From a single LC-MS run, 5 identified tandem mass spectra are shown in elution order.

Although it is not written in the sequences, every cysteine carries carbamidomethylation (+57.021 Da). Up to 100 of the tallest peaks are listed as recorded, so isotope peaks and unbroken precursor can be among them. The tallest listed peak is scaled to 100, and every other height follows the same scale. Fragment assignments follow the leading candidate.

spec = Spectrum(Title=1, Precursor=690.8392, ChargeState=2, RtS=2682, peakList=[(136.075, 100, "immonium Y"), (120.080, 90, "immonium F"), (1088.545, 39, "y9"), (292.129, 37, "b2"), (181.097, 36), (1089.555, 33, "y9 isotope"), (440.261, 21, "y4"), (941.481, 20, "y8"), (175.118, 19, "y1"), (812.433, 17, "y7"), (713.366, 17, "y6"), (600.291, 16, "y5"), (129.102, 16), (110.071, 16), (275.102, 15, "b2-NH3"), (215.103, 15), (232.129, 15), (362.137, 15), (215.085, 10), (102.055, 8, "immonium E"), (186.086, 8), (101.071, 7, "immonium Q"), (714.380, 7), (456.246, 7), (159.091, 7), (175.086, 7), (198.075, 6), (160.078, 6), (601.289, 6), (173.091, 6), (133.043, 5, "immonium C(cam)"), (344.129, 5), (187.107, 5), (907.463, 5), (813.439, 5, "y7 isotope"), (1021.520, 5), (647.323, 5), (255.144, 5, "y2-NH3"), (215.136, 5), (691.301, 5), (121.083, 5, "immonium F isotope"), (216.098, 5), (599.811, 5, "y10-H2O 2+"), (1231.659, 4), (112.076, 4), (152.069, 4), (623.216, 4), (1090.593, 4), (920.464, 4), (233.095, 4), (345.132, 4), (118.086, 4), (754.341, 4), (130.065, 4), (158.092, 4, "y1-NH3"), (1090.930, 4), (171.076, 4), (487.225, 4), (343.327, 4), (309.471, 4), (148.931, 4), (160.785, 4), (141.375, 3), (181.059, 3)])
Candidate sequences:
1. YQFEVLCPAPR at M+1 [fairly confident, 90%]
Mods: only the fixed ones
Intensity explained: 61%

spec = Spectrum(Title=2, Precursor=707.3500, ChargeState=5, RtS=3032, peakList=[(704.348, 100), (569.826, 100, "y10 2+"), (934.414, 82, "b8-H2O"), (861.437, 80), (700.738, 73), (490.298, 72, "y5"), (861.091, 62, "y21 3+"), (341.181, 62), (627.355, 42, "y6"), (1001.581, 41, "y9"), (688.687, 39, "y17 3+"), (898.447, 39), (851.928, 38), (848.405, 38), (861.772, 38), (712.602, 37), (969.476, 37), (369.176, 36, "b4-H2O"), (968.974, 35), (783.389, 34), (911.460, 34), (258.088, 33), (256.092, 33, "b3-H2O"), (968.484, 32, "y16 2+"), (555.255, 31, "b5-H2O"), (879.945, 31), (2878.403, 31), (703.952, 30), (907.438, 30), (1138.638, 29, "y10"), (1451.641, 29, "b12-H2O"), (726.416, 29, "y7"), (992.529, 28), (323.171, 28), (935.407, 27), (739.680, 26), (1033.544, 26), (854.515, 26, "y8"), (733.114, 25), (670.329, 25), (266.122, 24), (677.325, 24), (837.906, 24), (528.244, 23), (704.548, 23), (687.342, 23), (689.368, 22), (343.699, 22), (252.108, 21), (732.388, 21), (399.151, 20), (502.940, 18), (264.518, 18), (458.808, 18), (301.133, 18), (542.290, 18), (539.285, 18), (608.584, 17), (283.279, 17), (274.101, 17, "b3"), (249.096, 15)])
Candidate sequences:
1. EGSIWNHQPCFLKDWEMHVHFKVHGTGKK [fairly confident, 90%]
Mods: only the fixed ones
Precursor error: +1.6 ppm
Intensity explained: 34%

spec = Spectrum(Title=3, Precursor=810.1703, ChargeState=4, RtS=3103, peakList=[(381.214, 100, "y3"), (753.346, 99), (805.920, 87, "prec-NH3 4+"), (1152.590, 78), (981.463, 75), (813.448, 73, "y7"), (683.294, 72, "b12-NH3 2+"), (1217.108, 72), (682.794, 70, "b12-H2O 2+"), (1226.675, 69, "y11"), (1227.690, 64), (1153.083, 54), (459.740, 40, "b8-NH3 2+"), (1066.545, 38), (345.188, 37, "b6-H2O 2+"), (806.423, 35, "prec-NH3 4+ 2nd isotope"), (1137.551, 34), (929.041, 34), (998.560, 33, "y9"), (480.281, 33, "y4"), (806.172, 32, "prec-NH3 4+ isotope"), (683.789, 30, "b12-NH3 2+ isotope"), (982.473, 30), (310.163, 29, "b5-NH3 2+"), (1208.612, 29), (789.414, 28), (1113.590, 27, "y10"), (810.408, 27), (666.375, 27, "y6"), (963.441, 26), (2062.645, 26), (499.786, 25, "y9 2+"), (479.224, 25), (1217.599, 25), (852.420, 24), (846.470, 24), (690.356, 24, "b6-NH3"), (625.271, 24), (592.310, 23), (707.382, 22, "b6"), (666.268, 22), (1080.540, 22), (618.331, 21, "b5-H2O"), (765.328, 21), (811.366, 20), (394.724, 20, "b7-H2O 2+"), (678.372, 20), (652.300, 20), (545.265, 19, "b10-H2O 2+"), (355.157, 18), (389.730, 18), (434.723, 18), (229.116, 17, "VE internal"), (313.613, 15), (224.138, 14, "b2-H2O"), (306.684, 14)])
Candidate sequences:
1. QLKEHAVEGDCDFQLLKLDGKFSVVYAK [fairly confident, 90%]
Mods: only the fixed ones
Precursor error: -0.6 ppm
Intensity explained: 47%

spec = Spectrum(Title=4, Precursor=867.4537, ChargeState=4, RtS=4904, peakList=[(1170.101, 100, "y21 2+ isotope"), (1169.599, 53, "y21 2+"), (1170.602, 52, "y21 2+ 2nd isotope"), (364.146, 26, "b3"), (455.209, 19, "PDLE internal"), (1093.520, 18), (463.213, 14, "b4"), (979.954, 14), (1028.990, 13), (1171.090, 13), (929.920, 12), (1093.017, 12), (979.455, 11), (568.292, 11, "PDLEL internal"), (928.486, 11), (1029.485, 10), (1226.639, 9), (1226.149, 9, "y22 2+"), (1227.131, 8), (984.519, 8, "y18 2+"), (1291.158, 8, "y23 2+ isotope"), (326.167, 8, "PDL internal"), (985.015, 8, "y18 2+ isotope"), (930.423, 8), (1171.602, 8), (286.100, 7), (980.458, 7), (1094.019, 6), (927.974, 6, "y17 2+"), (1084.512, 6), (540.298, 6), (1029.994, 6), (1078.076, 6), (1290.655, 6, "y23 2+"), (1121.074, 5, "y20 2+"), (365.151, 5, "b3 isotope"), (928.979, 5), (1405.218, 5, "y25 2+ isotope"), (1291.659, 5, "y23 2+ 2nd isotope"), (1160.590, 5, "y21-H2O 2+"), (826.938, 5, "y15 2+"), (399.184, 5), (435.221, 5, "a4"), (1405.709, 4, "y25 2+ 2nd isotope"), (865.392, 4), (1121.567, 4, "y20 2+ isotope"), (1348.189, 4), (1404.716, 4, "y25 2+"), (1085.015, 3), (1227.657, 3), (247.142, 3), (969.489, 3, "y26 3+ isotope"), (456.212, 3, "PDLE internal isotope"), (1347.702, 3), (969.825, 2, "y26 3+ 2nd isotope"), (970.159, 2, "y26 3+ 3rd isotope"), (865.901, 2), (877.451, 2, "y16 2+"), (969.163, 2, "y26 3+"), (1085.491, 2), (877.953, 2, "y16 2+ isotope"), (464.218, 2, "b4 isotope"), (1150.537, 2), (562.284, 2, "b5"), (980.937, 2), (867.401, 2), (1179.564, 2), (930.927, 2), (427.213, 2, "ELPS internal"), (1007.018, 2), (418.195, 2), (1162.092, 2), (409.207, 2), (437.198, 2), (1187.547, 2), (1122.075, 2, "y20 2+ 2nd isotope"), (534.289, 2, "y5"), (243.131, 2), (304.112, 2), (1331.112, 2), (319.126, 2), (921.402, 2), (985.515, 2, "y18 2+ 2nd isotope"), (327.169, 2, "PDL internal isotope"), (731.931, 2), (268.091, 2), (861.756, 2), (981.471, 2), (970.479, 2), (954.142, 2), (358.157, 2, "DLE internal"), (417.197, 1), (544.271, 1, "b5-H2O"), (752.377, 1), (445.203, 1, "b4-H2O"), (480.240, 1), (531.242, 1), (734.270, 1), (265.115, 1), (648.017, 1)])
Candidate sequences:
1. SEFVVPDLELPSWLTTGNYRIESVLSSSGKR [fairly confident, 90%]
Mods: none
Precursor error: +2.2 ppm
Intensity explained: 60%

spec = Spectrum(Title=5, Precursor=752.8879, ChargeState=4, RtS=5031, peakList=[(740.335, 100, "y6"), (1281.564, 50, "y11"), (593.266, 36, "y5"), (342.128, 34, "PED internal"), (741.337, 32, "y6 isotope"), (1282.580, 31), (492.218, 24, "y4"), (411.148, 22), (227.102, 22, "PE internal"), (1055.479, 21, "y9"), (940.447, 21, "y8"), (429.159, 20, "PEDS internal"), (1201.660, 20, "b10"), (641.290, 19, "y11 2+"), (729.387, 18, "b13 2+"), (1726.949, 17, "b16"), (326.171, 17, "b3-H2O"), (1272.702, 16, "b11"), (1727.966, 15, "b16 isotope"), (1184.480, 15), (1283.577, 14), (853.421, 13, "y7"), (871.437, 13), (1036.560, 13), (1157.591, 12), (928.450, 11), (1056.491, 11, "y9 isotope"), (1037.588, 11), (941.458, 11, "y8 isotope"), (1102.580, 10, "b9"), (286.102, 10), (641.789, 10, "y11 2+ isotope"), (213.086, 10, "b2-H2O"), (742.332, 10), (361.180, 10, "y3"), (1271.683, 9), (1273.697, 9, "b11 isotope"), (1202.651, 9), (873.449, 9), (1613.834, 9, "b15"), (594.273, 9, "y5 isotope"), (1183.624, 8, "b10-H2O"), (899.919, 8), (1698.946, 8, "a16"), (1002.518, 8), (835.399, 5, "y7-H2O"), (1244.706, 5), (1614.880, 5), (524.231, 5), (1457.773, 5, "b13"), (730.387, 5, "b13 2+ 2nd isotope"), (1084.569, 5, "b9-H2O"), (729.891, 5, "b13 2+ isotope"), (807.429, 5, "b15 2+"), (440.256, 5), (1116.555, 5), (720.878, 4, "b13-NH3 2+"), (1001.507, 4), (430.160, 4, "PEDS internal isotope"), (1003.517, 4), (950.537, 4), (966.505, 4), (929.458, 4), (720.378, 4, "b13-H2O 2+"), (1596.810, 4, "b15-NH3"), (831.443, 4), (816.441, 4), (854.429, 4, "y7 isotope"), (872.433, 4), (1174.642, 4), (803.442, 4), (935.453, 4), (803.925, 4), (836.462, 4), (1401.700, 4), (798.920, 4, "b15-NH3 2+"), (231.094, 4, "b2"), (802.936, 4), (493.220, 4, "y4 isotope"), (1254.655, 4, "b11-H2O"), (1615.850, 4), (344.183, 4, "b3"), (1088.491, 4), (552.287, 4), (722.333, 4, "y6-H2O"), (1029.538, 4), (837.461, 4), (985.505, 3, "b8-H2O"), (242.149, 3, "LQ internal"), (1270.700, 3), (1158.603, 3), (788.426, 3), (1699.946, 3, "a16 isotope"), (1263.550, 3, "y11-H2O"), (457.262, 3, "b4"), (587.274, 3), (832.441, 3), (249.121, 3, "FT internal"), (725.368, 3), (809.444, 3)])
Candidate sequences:
1. ETLLQDFRVVAQGVGIPEDSIFTMADR at M+1 [fairly confident, 90%]
Mods: none
Intensity explained: 68%

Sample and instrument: Taxonomy: Homo sapiens. Protein digestion was performed with trypsin. Method used for fragmentation: HCD.